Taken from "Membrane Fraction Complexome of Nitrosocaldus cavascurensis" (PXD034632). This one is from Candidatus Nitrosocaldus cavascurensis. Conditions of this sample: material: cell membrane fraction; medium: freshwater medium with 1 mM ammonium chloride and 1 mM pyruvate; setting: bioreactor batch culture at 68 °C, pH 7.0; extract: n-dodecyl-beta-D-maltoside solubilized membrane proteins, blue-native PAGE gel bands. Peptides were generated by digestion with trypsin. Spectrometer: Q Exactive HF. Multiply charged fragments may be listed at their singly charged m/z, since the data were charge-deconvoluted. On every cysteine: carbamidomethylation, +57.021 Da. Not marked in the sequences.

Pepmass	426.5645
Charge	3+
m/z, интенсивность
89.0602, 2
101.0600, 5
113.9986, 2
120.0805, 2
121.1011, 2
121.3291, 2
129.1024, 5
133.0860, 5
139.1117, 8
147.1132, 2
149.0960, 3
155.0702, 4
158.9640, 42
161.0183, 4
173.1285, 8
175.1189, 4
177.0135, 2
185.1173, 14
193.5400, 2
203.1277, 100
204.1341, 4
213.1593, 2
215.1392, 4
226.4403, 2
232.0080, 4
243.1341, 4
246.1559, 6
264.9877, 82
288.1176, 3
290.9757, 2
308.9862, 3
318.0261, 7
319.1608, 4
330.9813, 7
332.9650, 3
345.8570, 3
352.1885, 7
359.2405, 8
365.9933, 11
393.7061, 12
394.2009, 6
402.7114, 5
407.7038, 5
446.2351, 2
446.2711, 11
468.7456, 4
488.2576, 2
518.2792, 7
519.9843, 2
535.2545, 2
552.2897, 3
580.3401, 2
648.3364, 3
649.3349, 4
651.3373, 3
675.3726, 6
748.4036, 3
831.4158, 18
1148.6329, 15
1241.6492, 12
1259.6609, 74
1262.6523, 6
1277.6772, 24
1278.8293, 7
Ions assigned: 175.1189 is y1 +R, 246.1559 is y2 +A, 359.2405 is y3 +L, 446.2711 is y4 +S, 468.7456 is y8(2+), 518.2792 is y9(2+) +V, 345.8570 is y9(3+), 1148.6329 is y10 +I, 243.1341 is b2 +EI, 215.1392 is a2, 1277.6772 is prec
ID: EIVLLPESLAR + a calcium ion in place of two protons (+37.947 Da) (site open)
Confidence: 0.40